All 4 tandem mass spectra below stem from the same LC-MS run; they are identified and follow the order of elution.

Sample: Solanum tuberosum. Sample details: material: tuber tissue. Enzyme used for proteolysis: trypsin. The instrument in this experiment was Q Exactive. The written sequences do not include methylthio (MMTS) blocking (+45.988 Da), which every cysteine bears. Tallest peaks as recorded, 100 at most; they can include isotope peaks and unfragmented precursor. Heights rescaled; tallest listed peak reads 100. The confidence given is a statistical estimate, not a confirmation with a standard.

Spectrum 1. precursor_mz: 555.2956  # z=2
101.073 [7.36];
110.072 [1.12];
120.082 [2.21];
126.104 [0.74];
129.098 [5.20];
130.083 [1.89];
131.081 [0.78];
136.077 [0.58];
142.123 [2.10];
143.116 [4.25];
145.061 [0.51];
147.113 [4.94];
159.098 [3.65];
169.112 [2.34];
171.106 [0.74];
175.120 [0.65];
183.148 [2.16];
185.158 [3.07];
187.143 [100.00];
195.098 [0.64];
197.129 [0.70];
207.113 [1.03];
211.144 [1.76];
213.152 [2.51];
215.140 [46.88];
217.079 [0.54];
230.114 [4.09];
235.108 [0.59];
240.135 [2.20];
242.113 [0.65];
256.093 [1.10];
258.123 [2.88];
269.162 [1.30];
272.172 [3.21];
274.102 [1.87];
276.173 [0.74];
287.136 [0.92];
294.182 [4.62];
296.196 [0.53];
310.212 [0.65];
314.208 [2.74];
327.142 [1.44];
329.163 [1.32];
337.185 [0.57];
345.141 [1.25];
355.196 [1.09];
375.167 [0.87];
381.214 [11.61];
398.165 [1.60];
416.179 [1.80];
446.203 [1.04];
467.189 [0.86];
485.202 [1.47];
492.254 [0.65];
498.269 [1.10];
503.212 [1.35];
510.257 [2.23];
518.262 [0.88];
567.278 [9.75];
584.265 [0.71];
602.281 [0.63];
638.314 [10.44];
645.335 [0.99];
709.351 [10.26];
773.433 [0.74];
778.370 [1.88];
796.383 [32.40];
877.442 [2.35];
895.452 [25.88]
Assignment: TLVSAAGESFK
ID confidence: almost certain, 99%
Labelled peaks: y1 = 147.113, y2 = 294.182, y3 = 381.214, y4 = 510.257, y5 = 567.278, y6 = 638.314, y7 = 709.351, y8 = 796.383, y9 = 895.452, b2 = 215.140, b3 = 314.208, y2-H2O = 276.173, y8-H2O = 778.370, y9-H2O = 877.442, b2-H2O = 197.129, b3-H2O = 296.196, a2 = 187.143, SF-CO internal = 207.113, SAA internal = 230.114, SF internal = 235.108, GES-H2O internal = 256.093, GES internal = 274.102, SAAG internal = 287.136, AGES internal = 345.141, imm. F = 120.082

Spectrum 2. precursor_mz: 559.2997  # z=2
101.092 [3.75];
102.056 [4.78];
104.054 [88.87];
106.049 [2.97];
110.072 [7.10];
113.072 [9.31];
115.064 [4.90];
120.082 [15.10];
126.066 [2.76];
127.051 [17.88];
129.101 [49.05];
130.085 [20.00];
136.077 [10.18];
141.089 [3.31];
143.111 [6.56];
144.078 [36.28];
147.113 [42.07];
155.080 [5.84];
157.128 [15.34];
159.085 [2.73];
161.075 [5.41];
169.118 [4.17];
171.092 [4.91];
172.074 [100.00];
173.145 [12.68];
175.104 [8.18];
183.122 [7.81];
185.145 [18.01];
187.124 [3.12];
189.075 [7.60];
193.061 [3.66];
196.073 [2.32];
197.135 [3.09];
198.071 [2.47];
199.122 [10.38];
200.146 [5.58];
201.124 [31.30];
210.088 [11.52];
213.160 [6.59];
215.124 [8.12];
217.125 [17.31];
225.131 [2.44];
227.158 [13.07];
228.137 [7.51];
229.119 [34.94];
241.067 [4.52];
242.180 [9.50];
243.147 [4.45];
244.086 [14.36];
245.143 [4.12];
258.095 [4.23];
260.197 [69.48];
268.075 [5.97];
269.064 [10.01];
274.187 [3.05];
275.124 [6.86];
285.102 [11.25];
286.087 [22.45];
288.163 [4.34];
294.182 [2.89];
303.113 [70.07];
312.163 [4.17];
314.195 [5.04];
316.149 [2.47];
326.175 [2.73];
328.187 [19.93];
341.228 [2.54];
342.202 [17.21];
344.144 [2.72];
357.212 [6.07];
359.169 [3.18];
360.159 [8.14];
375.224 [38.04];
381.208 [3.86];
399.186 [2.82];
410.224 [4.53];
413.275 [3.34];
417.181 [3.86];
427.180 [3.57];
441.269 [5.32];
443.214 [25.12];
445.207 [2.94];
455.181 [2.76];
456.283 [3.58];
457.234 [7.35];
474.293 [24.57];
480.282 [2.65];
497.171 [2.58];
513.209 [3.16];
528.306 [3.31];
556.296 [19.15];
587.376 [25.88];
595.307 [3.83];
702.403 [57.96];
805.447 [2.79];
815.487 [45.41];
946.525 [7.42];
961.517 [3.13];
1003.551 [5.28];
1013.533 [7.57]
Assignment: NGMIDIVDLK
ID confidence: almost certain, 99%
Labelled peaks: y1 = 147.113, y2 = 260.197, y3 = 375.224, y4 = 474.293, y5 = 587.376, y6 = 702.403, y7 = 815.487, y8 = 946.525, y9 = 1003.551, b2 = 172.074, b3 = 303.113, y1-H2O = 129.101, y1-NH3 = 130.085, y3-H2O = 357.212, y4-H2O = 456.283, b3-H2O = 285.102, b3-NH3 = 286.087, b5-H2O = 513.209, a2 = 144.078, ID-CO internal = 201.124, IV internal = 213.160, ID internal = 229.119, DIV internal = 328.187, IDI internal = 342.202, MID internal = 360.159, GMID internal = 417.181, IDIV internal = 441.269, DIVD internal = 443.214, imm. M = 104.054

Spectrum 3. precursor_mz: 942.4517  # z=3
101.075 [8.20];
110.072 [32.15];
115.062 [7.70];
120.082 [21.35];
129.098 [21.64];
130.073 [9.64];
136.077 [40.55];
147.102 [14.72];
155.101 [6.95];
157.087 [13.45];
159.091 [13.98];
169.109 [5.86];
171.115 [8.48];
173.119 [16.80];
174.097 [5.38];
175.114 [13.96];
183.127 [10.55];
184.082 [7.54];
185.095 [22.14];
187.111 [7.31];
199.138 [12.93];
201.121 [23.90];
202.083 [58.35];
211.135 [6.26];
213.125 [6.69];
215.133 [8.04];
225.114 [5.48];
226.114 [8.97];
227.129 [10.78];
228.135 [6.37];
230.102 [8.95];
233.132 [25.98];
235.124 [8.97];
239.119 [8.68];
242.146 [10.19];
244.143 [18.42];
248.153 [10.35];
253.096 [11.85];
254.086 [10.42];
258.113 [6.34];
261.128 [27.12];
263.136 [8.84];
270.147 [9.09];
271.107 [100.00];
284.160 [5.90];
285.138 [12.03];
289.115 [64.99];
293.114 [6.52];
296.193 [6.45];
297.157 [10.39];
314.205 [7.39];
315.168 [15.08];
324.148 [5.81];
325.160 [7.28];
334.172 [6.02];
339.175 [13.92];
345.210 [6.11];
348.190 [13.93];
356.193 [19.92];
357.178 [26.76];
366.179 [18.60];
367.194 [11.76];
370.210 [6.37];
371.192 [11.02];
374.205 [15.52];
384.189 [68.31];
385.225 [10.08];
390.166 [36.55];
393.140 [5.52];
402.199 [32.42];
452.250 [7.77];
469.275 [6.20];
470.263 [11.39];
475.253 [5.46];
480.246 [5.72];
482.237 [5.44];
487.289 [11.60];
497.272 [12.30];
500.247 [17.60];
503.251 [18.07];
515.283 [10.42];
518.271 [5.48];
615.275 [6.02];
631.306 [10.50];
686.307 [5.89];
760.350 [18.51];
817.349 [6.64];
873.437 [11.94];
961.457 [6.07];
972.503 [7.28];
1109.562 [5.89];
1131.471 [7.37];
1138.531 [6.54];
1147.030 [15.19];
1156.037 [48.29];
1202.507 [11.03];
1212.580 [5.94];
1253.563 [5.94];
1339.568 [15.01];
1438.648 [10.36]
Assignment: SNSLLPYELQEIVHANAEMADDHTK
ID confidence: almost certain, 99%
Labelled peaks: y3 = 385.225, y4 = 500.247, y5 = 615.275, y6 = 686.307, y7 = 817.349, y10 = 1131.471, y11 = 1202.507, y12 = 1339.568, y13 = 1438.648, y17^2 = 961.457, y20^2 = 1156.037, y21^2 = 1212.580, b2 = 202.083, b3 = 289.115, b4 = 402.199, b5 = 515.283, y4-H2O = 482.237, y20-H2O^2 = 1147.030, b3-H2O = 271.107, b4-H2O = 384.189, b5-H2O = 497.272, a4 = 374.205, a5 = 487.289, YE internal = 293.114, NSL-H2O internal = 297.157, NSL internal = 315.168, ELQ internal = 371.192, PYE internal = 390.166, QEIV internal = 470.263, LPYE internal = 503.251, PYELQ internal = 631.306, PYELQE internal = 760.350, imm. H = 110.072, imm. Y = 136.077

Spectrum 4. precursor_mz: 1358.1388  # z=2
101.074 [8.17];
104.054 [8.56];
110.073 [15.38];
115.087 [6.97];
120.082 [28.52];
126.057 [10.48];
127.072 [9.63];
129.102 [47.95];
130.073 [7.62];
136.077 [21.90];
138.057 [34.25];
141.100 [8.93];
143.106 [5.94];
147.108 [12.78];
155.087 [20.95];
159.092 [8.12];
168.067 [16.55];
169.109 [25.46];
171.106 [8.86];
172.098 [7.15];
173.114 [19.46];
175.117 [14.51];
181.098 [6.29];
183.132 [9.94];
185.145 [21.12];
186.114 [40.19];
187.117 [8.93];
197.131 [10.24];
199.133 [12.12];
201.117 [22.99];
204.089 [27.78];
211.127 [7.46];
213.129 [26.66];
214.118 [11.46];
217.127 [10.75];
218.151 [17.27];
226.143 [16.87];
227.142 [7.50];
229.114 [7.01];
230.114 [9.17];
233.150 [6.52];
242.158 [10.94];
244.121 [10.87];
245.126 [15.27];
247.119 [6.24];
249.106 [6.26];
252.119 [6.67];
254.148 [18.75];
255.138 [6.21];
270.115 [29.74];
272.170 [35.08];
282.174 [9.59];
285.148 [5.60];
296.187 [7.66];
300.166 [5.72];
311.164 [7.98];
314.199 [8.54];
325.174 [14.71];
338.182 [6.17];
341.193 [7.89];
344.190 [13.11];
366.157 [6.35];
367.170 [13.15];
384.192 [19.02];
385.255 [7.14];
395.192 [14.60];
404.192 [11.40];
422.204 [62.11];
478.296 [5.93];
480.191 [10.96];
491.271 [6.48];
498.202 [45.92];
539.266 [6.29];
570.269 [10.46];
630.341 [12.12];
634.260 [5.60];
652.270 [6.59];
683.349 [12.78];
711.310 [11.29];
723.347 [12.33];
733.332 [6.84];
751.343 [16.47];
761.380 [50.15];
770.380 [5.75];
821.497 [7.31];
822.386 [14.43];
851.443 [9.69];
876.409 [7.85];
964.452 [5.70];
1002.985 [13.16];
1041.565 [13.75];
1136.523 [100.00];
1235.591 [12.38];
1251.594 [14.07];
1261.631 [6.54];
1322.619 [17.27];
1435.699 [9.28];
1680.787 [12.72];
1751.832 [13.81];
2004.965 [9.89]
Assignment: NVPDGPMPGVAGGMLSVPYDMGGMLPR
ID confidence: almost certain, 99%
Labelled peaks: y1 = 175.117, y2 = 272.170, y3 = 385.255, y6 = 630.341, y7 = 761.380, y8 = 876.409, y10 = 1136.523, y11 = 1235.591, y12 = 1322.619, y13 = 1435.699, y16 = 1680.787, y17 = 1751.832, y20 = 2004.965, y20^2 = 1002.985, y25^2 = 1251.594, b2 = 214.118, b7 = 711.310, b10 = 964.452, PGV internal = 254.148, PDGPM internal = 498.202, imm. M = 104.054, imm. Y = 136.077